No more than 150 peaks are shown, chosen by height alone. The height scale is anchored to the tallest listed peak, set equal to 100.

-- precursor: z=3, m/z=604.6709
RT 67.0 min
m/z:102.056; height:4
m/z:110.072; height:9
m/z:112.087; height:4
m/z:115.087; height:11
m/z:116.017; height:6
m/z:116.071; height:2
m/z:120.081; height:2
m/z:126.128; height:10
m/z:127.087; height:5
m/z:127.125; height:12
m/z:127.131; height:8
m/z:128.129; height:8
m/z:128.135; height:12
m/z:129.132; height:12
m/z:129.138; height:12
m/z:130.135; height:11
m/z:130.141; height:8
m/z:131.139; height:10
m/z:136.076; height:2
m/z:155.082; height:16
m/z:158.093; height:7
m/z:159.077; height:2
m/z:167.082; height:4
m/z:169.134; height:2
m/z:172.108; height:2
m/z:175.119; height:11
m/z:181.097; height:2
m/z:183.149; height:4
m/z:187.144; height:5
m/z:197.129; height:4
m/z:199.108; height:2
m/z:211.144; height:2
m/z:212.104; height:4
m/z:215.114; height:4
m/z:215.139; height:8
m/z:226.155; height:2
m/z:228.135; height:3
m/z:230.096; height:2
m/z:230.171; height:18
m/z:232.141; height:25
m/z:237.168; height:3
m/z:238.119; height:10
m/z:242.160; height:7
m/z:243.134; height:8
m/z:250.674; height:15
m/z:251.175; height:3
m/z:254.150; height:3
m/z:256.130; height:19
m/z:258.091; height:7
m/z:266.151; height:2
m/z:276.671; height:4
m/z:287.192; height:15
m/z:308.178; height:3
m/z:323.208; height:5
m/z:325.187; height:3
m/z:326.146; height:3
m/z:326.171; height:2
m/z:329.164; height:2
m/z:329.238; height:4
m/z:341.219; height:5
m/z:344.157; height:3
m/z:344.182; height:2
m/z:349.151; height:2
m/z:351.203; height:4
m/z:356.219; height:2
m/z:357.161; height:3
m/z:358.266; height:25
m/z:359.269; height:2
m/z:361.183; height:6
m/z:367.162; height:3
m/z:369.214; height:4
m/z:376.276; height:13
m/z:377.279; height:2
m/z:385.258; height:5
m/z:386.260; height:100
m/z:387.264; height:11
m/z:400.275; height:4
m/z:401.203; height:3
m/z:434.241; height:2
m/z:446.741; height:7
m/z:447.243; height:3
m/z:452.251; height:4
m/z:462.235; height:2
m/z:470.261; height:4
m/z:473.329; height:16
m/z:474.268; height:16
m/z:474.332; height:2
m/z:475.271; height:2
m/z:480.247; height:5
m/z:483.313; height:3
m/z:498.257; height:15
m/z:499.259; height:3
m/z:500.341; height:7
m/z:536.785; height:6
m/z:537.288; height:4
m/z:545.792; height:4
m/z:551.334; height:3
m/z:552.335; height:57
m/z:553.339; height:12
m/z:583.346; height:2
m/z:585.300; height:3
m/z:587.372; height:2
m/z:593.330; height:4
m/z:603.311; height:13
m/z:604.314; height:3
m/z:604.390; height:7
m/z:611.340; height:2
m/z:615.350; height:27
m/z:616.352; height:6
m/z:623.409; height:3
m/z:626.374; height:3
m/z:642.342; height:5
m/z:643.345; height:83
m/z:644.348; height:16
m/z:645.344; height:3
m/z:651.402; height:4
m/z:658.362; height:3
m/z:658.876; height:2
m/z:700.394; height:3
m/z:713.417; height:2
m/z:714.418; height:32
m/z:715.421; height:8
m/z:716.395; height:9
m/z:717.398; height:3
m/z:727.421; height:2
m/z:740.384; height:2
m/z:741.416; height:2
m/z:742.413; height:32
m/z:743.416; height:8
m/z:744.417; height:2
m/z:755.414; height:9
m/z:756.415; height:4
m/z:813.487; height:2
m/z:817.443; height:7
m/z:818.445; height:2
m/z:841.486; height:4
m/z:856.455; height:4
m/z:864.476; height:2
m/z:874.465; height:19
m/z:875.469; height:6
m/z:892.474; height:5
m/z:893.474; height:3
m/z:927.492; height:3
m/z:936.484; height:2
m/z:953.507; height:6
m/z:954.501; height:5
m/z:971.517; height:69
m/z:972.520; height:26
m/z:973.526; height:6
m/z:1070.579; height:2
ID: [TMT6plex]-GVPC[Carbamidomethyl]VVPGTLEIEGR
Confidence: 0.99
Elemental formula: C76[13C]4H135N20[15N]O24S | Calculated mass: 1810.9814 Da | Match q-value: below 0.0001 | Protein's organism: Mus musculus
What each peak is:
imm E 102.056
imm R-NH3 112.087
reporter 126.128
int PG-CO 127.087
reporter 127.125
reporter 127.131
reporter 128.129
reporter 128.135
reporter 129.132
reporter 129.138
reporter 130.135
reporter 130.141
reporter 131.139
int PG 155.082
y1-NH3 158.093
int GT 159.077
int VP-CO 169.134
y1 175.119
y3²⁺ 181.097
int TL-CO 187.144
int VP 197.129
y2-NH3 215.114
int TL 215.139
int PC[Carbamidomethyl]-CO 230.096
intact tag 230.171
y2 232.141
int PGT-H2O 238.119
int LE 243.134
int VPG 254.150
int PGT 256.130
int PC[Carbamidomethyl] 258.091
b1 287.192
int TLE-H2O 326.171
y3-NH3 344.157
int TLE 344.182
int LEI 356.219
int VPC[Carbamidomethyl] 357.161
a2 358.266
a2 13C 359.269
y3 361.183
int PGTL 369.214
b2 386.260
b2 13C 387.264
int GTLE 401.203
y4 474.268
y4 13C 475.271
b3 483.313
int PGTLE 498.257
int PGTLE 13C 499.259
y5-H2O 585.300
int PGTLEI 611.340
a4 615.350
a4 13C 616.352
b4 643.345
b4 13C 644.348
a5 714.418
a5 13C 715.421
y6 716.395
y6 13C 717.398
b5 742.413
b5 13C 743.416
b5 13C2 744.417
a6 813.487
y7 817.443
y7 13C 818.445
b6 841.486
y8-H2O 856.455
y8 874.465
y8 13C 875.469
y9-H2O 953.507
y9 971.517
y9 13C 972.520
y9 13C2 973.526
y10 1070.579

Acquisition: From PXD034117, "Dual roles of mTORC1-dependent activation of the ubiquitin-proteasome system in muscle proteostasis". The sample material stems from Mus musculus. Recorded for this sample: material: skeletal muscle. Protease for the digest: trypsin. Which instrument? Q Exactive HF.